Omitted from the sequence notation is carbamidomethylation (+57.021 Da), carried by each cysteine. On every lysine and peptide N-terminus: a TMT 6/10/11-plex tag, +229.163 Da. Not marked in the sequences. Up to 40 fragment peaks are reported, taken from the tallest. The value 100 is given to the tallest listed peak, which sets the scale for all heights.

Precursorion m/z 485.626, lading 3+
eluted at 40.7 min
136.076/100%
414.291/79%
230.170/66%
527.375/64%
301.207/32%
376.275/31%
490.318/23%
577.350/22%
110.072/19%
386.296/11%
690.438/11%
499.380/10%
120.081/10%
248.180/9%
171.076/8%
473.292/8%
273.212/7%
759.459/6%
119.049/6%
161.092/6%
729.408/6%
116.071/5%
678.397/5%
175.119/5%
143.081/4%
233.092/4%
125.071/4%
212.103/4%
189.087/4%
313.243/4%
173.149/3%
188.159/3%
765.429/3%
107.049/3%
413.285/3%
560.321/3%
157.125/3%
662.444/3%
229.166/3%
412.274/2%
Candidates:
1. ALIYSTSNK: 0.99
Modifications: only the fixed ones
Elemental formula: C60[13C]8H113N13[15N]2O19
Calculated monoisotopic mass: 1453.8546 Da
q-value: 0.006
Source protein: Immunoglobulin lambda variable 7-43 (IGLV7-43, P04211)
Protein's organism: Homo sapiens
Precursor neutral mass: 1453.856 Da
Stretches of unproven order: none
Identified fragments: Y immonium at 136.076, ST-28 internal at 161.092, ST-18 internal at 171.076, ST internal at 189.087, cleaved tag at 230.170, a1 at 273.212, b1 at 301.207, y1 at 376.275, a2 at 386.296, b2 at 414.291, y2-17 at 473.292, y2 at 490.318, a3 at 499.380, b3 at 527.375, y3-17 at 560.321, y3 at 577.350, a4 at 662.444, y4 at 678.397, b4 at 690.438, b5-18 at 759.459, y5 at 765.429

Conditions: Organism(s): Homo sapiens. Sample details: run type: fraction series; material: corneal stroma tissue (surgical lenticule); clinical group: myopia; tmt channels: low myopia (3 pools) and high myopia (3 pools); fraction: fraction 14. The peptides come from proteins digested with trypsin. For these measurements the instrument was Q Exactive and fragmentation was done by HCD.